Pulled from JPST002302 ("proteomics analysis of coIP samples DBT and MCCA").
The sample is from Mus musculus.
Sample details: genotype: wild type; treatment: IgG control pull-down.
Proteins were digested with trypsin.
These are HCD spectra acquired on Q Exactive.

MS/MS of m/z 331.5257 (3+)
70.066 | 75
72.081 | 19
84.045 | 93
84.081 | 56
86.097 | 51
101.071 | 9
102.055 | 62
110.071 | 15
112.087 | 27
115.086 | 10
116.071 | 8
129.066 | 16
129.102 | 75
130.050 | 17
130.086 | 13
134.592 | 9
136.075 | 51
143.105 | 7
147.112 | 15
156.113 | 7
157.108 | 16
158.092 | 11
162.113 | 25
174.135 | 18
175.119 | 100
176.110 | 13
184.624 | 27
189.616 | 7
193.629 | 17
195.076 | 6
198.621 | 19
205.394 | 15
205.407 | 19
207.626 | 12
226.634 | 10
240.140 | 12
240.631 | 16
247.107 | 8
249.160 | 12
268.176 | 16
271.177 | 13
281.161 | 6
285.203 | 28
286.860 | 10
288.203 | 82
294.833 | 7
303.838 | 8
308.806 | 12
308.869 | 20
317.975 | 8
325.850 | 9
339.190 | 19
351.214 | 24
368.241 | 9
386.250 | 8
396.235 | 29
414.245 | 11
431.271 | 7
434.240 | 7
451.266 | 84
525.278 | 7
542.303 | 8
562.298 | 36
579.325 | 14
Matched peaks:
| m/z | ion |
|---|---|
| 84.045 | imm(E-H2O) |
| 84.081 | imm(K-NH3) |
| 86.097 | imm(L/I) |
| 101.071 | imm(Q) |
| 102.055 | imm(E) |
| 112.087 | imm(R-NH3) |
| 134.592 | b2-NH3^2+ |
| 136.075 | imm(Y) |
| 143.105 | b2^2+ |
| 157.108 | y1-H2O |
| 158.092 | y1-NH3 |
| 175.119 | y1 |
| 198.621 | b3-H2O^2+ |
| 207.626 | b3^2+ |
| 268.176 | b2-NH3 |
| 271.177 | y2-NH3 |
| 285.203 | b2 |
| 288.203 | y2 |
| 325.850 | precursor-NH3^3+ |
| 386.250 | a3 |
| 396.235 | b3-H2O |
| 414.245 | b3 |
| 434.240 | y3-NH3 |
| 451.266 | y3 |
| 525.278 | b4-NH3 |
| 542.303 | b4 |
| 562.298 | y4-NH3 |
| 579.325 | y4 |
Interpretation: RKEQYIR
Assignment confidence: 98%
Other contenders: none close
Elemental formula: C43H73N15O12
Precursor error: -1.0 ppm
Explained intensity: 59%
Bonds covered: 5 of 6
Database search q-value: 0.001
Protein: Nexilin (Nexn, A0A0G2JEX1)
Protein positions: 57-63
Species: Mus musculus
Observed mass: 991.555 Da
Order taken from the database: R1-K2